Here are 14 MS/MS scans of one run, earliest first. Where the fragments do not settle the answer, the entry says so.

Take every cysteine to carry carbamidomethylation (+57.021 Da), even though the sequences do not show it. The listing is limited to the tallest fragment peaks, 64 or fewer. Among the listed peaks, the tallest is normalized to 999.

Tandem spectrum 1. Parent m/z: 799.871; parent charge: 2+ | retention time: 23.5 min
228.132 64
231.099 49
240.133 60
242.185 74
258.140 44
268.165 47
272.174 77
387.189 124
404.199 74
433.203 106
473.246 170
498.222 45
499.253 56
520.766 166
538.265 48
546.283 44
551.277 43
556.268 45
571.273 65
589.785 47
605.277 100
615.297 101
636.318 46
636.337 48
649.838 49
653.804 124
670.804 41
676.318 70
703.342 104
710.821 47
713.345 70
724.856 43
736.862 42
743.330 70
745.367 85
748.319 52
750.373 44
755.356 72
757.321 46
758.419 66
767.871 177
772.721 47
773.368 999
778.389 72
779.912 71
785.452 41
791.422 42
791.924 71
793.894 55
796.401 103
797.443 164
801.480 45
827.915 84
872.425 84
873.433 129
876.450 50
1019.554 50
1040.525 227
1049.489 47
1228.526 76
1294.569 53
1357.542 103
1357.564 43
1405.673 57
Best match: LKEDQM(+15.99)EYIEER
ID confidence: long shot
Not ruled out: LKEDQM(+15.99)EYLEER (long shot)
Mass alone cannot separate the I and L versions.
Precursor neutral mass: 1597.727 Da
Fragment matches (first sequence):
b2 242.185
y3 433.203
y4 546.283
y11^2 743.330
p-CH4SO^2 767.871
y8-CH4SO 1049.489
y9 1228.526
y10 1357.564

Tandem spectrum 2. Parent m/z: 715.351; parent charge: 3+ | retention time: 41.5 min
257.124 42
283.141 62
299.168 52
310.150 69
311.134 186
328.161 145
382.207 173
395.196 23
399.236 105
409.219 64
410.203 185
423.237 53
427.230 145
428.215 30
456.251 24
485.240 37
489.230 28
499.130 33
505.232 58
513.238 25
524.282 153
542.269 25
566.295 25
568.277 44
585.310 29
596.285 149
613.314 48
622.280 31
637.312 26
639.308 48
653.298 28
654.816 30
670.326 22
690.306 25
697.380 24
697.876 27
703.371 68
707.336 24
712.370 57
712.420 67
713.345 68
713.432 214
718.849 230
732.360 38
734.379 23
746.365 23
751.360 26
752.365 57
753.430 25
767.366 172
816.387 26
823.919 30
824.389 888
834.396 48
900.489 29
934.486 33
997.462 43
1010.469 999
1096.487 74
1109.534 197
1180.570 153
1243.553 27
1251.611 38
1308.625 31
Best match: VSKPLNNFFSEENLETM(+15.99)K at M+1
ID confidence: likely
Precursor neutral mass: 2143.031 Da (M+1 peak)
Fragment matches:
y3 395.196
y8^2 505.232
b9^2 524.282
y10^2 622.280
y5 637.312
y6 751.360
y6 M+1 752.365
b7 753.430
b8 900.489
y9 1096.487
y10 1243.553

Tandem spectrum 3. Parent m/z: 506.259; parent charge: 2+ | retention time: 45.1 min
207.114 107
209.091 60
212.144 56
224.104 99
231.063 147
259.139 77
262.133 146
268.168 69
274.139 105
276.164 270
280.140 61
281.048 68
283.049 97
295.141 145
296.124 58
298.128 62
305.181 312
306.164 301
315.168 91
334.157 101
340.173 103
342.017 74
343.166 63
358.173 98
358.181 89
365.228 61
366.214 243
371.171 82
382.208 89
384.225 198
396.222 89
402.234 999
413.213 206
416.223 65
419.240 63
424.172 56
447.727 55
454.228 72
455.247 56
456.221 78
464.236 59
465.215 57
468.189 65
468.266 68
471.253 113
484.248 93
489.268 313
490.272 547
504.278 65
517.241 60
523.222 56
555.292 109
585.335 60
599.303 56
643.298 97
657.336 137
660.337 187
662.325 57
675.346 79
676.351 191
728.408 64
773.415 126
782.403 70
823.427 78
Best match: DDLLAAHEK
ID confidence: toss-up
Precursor neutral mass: 1010.503 Da
Fragment matches:
b2 231.063
y3 413.213
y4 484.248
y5 555.292
b6 599.303

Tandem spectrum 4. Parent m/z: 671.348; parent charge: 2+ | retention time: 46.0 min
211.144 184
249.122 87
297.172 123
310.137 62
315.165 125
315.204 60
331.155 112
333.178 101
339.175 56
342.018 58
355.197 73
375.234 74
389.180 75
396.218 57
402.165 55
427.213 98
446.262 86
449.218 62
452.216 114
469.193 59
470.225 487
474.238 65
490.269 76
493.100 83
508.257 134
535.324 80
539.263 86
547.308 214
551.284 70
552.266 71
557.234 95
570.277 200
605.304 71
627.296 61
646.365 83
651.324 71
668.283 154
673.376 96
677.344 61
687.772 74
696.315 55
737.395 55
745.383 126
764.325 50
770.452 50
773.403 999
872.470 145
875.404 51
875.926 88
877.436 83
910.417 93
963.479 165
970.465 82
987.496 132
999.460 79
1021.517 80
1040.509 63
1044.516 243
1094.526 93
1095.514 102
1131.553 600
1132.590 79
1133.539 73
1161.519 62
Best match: (+26.02)-IASGDVPETIEGK
ID confidence: likely
Precursor neutral mass: 1340.681 Da
Fragment matches:
b2 211.144
y3-H2O 315.165
y3 333.178
b4 355.197
y4 446.262
b5-H2O 452.216
b5 470.225
y5 547.308
b6-H2O 551.284
int PETIE 570.277
int PETIEG 627.296
y7 773.403
y8 872.470
y9-NH3 970.465
y9 987.496
y10 1044.516
y11 1131.553

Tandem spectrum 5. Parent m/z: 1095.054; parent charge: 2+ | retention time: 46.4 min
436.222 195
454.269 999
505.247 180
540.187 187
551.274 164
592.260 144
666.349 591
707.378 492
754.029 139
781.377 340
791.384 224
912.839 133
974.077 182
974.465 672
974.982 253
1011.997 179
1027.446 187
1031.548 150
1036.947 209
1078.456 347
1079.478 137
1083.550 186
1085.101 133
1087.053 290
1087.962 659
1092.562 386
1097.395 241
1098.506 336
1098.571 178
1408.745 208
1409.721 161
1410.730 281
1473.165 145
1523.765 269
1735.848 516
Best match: IKPDPDN(+0.98)GTITITDTGIGMTK
ID confidence: very likely
Mods: deamidation on N7; Molecular formula: C93H157N23O35S; Explained intensity: 42%; Precursor neutral mass: 2188.093 Da
Fragment matches:
y4 436.222
b4 454.269
b6 666.349
y7 707.378
b7 781.377
y19^2 974.465
y14 1408.745
y15 1523.765
y17 1735.848

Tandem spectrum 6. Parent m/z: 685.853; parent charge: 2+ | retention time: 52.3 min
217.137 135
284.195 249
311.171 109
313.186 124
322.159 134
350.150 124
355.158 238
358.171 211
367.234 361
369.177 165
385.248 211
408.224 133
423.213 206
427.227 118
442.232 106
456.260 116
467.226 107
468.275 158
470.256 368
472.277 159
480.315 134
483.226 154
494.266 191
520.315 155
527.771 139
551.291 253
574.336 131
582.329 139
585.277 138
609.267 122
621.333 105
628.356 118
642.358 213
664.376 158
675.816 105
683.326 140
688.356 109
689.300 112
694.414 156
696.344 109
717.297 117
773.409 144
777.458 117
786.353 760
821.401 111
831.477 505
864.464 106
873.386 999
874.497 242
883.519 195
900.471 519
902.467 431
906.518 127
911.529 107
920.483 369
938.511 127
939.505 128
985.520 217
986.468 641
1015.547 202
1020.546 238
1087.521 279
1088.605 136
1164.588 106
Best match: YWNEIIGGYVR at M+1
ID confidence: very likely
Mods: none; Molecular formula: C65H92N16O17; Explained intensity: 10%; Precursor neutral mass: 1369.691 Da (M+1 peak)
Fragment matches:
a2 322.159
b2 350.150
y4 494.266
y5 551.291
y6 664.376
b5-NH3 689.300
y7 777.458
y9 1020.546

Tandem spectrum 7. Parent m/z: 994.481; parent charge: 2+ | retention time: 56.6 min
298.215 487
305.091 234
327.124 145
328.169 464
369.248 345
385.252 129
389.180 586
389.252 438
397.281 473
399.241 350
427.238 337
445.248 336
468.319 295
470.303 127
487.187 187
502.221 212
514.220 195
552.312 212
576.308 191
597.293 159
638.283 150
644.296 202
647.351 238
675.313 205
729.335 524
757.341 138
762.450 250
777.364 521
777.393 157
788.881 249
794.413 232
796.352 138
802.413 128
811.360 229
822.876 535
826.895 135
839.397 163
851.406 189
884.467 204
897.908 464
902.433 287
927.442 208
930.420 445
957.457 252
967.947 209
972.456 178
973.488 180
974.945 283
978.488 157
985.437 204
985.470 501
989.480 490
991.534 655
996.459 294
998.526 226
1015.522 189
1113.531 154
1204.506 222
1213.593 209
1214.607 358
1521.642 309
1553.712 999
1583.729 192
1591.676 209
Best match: CGSSVAIVQQ(+0.98)YFANSISR
ID confidence: long shot
Not ruled out: CGSSVAIVQQYFANSISR at M+1 (long shot); CGSSVAIVQ(+0.98)QYFANSISR (long shot)
Either deamidation, or the instrument picked a heavier isotope.
Precursor neutral mass: 1986.947 Da
Fragment matches (first sequence):
b3 305.091
y5 576.308
y6 647.351
b7 675.313
y7-NH3 777.393
y7 794.413
b9 902.433
p-H2O^2 985.470

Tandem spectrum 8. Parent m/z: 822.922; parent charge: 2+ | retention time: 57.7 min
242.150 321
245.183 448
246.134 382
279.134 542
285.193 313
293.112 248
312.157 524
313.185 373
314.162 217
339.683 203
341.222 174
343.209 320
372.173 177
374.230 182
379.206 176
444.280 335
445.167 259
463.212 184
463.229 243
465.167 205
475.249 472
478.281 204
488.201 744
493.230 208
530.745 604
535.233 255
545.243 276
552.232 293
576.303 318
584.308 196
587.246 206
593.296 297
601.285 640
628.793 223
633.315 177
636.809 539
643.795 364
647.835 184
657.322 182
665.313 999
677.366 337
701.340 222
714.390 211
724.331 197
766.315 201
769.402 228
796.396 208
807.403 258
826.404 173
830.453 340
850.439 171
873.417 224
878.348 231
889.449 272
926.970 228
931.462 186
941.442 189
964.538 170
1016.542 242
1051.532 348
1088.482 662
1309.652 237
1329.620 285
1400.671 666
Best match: YFHSNDNPIIAGALL
ID confidence: near certain
Mods: none; Molecular formula: C76H113N19O22; Explained intensity: 33%; Precursor neutral mass: 1643.829 Da
Fragment matches:
int IAG 242.150
y2 245.183
int IAGA 313.185
y5 444.280
b8^2 488.201
b4 535.233
b10^2 601.285
b11^2 636.809
b12^2 665.313
b7 878.348
b9 1088.482
b12 1329.620
b13 1400.671

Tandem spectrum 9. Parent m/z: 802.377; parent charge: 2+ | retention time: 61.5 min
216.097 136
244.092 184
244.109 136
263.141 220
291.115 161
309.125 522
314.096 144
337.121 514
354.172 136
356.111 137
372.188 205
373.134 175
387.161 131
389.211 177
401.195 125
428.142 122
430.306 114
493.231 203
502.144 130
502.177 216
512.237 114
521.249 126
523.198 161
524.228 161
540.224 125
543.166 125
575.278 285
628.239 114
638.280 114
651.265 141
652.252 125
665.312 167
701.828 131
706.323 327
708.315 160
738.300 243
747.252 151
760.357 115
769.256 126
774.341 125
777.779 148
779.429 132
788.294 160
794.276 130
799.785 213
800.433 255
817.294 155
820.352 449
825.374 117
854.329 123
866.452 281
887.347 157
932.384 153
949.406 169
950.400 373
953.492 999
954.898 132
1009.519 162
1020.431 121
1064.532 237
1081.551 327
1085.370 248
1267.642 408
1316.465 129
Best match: (+26.02)-M(+15.99)YWQSSGEYLAVK
ID confidence: very likely
Mods: an acetaldehyde adduct on the N-terminus and oxidation on M1; Explained intensity: 32%; Precursor neutral mass: 1602.739 Da
Fragment matches:
a2 309.125
b2 337.121
y4 430.306
b3 523.198
b4 651.265
b5 738.300
y7 779.429
y8 866.452
y9 953.492
y10-NH3 1064.532
y10 1081.551
y11 1267.642

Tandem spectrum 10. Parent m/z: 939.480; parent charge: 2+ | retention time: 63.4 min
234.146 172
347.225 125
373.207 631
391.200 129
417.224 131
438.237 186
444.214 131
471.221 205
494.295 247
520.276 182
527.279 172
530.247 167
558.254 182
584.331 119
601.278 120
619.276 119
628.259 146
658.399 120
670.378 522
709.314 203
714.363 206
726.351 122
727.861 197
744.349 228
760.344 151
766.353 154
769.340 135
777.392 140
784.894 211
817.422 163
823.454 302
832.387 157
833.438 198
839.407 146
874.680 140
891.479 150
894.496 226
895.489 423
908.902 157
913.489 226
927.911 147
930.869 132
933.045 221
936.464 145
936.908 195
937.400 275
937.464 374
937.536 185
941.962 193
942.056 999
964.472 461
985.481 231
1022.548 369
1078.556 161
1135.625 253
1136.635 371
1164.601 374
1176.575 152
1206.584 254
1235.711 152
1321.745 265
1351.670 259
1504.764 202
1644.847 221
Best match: IVGADAWSLMYPSIPEK at M+1
ID confidence: likely
Precursor neutral mass: 1876.945 Da (M+1 peak)
Fragment matches:
y3 373.207
b5-H2O 438.237
b6 527.279
y6 670.378
y7 833.438
b9 913.489
y8 964.472
y10 1164.601
b14 1504.764

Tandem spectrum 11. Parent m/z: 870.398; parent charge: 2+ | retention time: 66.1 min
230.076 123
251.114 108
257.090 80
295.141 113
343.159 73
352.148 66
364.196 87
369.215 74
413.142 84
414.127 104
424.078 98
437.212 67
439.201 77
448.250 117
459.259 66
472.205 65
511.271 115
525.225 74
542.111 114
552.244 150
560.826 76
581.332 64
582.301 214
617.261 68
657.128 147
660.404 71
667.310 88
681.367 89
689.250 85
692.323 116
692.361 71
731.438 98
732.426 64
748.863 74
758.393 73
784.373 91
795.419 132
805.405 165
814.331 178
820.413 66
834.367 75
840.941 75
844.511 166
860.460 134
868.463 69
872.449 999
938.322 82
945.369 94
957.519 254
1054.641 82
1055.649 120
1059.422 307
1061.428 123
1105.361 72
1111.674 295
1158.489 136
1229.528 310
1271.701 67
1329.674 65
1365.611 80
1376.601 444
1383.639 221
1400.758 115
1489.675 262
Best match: (+26.02)-SHIFAVNMFDDFDR
ID confidence: very likely
Mods: an acetaldehyde adduct on the N-terminus; Explained intensity: 32%; Precursor neutral mass: 1738.781 Da
Fragment matches:
b2 251.114
b3 364.196
y3 437.212
b4 511.271
y4 552.244
b5 582.301
b6 681.367
b7 795.419
y6 814.331
y7 945.369
y8 1059.422
y9 1158.489
y10 1229.528
y11 1376.601
y12 1489.675

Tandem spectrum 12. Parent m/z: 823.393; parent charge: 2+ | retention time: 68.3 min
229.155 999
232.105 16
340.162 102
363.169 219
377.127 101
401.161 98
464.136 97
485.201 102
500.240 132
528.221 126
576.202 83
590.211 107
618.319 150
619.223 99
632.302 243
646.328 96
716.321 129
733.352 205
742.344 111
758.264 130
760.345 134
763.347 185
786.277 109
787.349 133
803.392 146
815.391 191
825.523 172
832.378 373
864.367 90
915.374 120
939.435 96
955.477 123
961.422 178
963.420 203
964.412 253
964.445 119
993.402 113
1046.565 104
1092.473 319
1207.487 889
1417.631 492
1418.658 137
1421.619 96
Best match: VGGFAAEEAMEDPIPI
ID confidence: very likely
Mods: none; Molecular formula: C73H112N16O25S; Explained intensity: 43%; Precursor neutral mass: 1644.771 Da
Fragment matches:
y2 229.155
b7 632.302
b9 832.378
b10 963.420
b11 1092.473
b12 1207.487
b14 1417.631

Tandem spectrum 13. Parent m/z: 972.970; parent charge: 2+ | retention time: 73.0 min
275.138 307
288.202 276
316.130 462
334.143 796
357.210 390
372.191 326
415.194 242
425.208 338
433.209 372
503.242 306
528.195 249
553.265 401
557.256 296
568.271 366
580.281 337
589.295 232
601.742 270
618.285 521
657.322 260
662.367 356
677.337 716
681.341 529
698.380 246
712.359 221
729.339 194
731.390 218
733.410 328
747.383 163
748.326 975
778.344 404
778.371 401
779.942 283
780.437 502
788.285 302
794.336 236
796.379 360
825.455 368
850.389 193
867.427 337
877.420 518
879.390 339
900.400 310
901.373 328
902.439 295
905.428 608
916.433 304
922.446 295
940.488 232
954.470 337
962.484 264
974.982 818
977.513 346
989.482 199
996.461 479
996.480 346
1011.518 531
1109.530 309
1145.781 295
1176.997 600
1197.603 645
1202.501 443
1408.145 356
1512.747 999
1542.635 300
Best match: (+42.01)-QYVWESVADSSSYLIR
ID confidence: toss-up
Precursor neutral mass: 1943.925 Da
Fragment matches:
y2 288.202
b2-H2O 316.130
b2 334.143
b3-H2O 415.194
b3 433.209
b5 748.326
y7 825.455
b7-H2O 916.433
y8-H2O 922.446
y8 940.488
y9 1011.518
y11 1197.603
y13 1512.747

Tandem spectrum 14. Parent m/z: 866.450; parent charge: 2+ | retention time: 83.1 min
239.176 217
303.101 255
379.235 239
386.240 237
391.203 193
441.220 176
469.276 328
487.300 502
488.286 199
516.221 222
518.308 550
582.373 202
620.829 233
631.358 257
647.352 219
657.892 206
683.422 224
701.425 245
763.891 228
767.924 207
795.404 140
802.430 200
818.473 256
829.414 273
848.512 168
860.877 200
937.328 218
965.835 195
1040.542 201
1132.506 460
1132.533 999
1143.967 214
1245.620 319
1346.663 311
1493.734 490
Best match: (+26.02)-VLFTLTDGPDEPFVR
ID confidence: very likely
Mods: an acetaldehyde adduct on the N-terminus; Explained intensity: 51%; Precursor neutral mass: 1730.885 Da
Fragment matches:
b2 239.176
b3 386.240
b4-H2O 469.276
b4 487.300
y4 518.308
b5-H2O 582.373
y5 647.352
b6-H2O 683.422
b6 701.425
y14-NH3^2 795.404
y10 1132.533
y11 1245.620
y12 1346.663
y13 1493.734

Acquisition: Sample: Arabidopsis thaliana. Enzyme used for proteolysis: trypsin. MS instrument: maXis.